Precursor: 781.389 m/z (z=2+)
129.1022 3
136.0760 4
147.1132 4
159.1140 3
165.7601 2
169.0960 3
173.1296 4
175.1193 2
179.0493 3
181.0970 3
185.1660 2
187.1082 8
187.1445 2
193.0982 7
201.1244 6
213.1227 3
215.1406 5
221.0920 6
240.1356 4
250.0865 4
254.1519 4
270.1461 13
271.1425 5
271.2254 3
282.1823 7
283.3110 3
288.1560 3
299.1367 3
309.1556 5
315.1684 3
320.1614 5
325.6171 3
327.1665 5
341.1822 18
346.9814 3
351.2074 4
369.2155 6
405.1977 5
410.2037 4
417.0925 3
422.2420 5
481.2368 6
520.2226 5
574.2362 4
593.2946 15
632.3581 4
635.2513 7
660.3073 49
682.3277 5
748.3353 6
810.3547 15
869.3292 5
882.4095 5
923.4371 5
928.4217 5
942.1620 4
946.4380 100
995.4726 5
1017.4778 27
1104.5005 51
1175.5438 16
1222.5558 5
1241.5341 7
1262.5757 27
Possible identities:
#1 VSLSASAPTLDDEEK	0.99
Mods: none
Formula: C65H108N16O28
Cleavages seen: 11 of 14
Protein match: Marginal zone B- and B1-cell-specific protein (Mzb1, Q9D8I1)
Position in protein: 24-38
Taxon: Mus musculus
Measured neutral mass: 1560.763 Da
Stretches of unproven order: V1-S2, P8-T9
Explained peaks: 946.4380 is y_8; 1104.5005 is y_10; 1262.5757 is y_12; 1017.4778 is y_9; 1175.5438 is y_11; 270.1461 is internal-APT; 187.1082 is b_2; 282.1823 is b_3-18; 635.2513 is y_5; 201.1244 is internal-SL; 369.2155 is b_4-18; 748.3353 is y_6; 327.1665 is internal-ASAP; 928.4217 is y_8-18; 215.1406 is internal-TL; 405.1977 is y_3; 520.2226 is y_4; 147.1132 is y_1; 173.1296 is internal-SL-28; 288.1560 is internal-SLS; 129.1022 is y_1-18; 169.0960 is b_2-18; 159.1140 is a_2; 187.1445 is internal-TL-28

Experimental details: The biological source of the sample is Mus musculus. Sample details: strain: A20; tumor type: B cell lymphoma; extract: membrane-enriched fraction. Protease used: trypsin. The measurements used Q Exactive as the mass spectrometer and HCD for fragmentation.